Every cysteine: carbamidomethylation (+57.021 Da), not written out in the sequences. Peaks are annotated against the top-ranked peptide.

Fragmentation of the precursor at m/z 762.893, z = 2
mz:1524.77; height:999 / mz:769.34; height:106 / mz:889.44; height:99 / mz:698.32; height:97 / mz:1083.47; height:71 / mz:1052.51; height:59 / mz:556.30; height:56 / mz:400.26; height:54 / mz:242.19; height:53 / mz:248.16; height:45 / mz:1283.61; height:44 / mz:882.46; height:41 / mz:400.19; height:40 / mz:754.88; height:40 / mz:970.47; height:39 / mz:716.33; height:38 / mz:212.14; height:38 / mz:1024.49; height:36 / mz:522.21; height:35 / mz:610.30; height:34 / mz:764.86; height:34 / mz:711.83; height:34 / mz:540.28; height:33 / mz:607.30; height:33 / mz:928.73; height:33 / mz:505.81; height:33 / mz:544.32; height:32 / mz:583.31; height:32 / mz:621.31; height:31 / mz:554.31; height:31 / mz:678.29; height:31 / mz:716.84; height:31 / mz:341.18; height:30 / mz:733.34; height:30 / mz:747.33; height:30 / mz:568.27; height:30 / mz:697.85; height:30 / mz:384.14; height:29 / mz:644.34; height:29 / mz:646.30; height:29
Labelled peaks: {"b2": 242.19, "y2": 248.16, "b5": 556.30, "y13-NH3++": 697.85, "y6": 698.32, "y7": 769.34, "y8": 882.46, "y12": 1283.61, "p": 1524.77}
Leading candidate: LKENASIAFMGDTK, probability 90%
Modifications: none | Matched intensity: 55% | Cleavages seen: 6 of 13 | Source protein: site-specific DNA-methyltransferase (adenine-specific) (CCNA_00869, A0A0H3C6H9) | Location: 662-675 | Protein's organism: Caulobacter vibrioides | Residues whose order the peaks leave open: L1-K2, E3-A5, F9-D12, T13-K14

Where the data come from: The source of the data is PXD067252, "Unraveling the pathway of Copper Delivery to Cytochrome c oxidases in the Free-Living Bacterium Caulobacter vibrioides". Species of origin: Caulobacter vibrioides NA1000. Experimental condition: strain: NA1000; material: whole cells. Proteins were cut into peptides with trypsin. Mass spectrometer used: timsTOF Pro.